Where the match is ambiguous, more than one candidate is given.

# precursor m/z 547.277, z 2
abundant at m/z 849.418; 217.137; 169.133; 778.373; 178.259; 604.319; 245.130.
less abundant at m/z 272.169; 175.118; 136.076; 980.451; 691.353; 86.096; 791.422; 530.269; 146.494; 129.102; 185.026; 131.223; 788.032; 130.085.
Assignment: LMASSPQFGR
Assignment confidence: 0.99
Also possible: none found
Mods: none
Calculated monoisotopic mass: 1092.5386 Da
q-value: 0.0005
Labelled peaks:
175.118 y1
604.319 y5
691.353 y6
778.373 y7
849.418 y8
980.451 y9
245.130 b2
217.137 a2
86.096 immonium L/I

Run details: Protein digestion was performed with trypsin. The technique used to fragment the peptides was HCD.